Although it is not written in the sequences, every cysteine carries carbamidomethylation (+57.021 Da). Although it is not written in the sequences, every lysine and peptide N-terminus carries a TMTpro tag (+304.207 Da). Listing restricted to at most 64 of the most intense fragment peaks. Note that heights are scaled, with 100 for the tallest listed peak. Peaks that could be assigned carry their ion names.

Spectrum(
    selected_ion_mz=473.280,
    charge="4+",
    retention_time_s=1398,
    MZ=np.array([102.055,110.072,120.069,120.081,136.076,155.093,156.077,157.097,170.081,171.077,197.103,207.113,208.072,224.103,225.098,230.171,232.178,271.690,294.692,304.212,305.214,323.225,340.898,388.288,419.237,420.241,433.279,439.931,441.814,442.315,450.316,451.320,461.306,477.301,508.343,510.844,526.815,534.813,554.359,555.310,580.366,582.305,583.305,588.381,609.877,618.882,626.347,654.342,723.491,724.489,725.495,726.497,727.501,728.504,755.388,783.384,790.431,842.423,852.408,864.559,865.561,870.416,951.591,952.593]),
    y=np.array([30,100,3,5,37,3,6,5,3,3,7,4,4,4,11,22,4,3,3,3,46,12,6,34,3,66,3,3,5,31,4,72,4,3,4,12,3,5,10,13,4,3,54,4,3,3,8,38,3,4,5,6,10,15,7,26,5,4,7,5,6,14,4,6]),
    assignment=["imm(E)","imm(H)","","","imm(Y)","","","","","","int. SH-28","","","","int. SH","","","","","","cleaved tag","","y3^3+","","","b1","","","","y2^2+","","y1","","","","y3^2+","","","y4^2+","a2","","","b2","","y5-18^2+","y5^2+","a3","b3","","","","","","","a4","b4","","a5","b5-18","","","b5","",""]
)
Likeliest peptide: DYAESHKK (almost certain, 99%)
Chemical formula: C66[13C]21H139N15[15N]6O24; Backbone bonds with an ion: 7 of 7; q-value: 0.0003; Precursor neutral mass: 1889.091 Da

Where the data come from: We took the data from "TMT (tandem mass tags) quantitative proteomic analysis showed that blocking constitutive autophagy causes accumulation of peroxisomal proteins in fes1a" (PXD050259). This one is from Arabidopsis thaliana. Sample conditions: material: seedlings; medium: MS solid medium. Peptides were produced with trypsin as the protease. MS instrument: Q Exactive HF | fragmentation: HCD.